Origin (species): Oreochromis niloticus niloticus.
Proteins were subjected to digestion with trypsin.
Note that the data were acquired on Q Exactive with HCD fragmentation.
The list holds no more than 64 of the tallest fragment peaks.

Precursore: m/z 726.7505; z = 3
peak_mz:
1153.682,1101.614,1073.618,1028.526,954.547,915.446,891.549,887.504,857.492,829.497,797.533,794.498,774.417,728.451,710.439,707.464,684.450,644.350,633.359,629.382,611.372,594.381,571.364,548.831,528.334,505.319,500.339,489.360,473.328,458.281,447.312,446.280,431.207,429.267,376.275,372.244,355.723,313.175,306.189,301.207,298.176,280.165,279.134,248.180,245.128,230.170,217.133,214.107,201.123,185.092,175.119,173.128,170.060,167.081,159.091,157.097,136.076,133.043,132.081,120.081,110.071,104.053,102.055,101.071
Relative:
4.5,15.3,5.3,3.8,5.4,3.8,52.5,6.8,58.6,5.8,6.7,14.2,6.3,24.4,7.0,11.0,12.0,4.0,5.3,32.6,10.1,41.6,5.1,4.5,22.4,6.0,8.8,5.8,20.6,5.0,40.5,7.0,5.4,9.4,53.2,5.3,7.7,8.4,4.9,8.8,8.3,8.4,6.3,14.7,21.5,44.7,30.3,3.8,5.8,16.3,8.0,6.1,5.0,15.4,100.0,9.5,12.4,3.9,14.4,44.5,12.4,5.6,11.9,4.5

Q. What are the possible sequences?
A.
  [TMT6plex]-AAGVTVEPFWPSLFAK[TMT6plex] | firm

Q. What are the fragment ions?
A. 376.275 -> y1, 447.312 -> y2, 594.381 -> y3, 707.464 -> y4, 794.498 -> y5, 891.549 -> y6, 446.280 -> y6²⁺, 301.207 -> b1, 372.244 -> b2, 429.267 -> b3, 528.334 -> b4, 629.382 -> b5, 728.451 -> b6, 857.492 -> b7, 954.547 -> b8, 1101.614 -> b9, 611.372 -> b5-H2O, 710.439 -> b6-H2O, 500.339 -> a4, 829.497 -> a7, 1073.618 -> a9, 157.097 -> GV internal, 167.081 -> PS-H2O internal, 173.128 -> VT-CO internal, 185.092 -> PS internal, 201.123 -> VT internal, 217.133 -> PF-CO internal, 245.128 -> PF internal, 280.165 -> PSL-H2O internal, 298.176 -> PSL internal, 431.207 -> PFW internal, 102.055 -> immonium E, 120.081 -> immonium F, 159.091 -> immonium W, 230.170 -> intact tag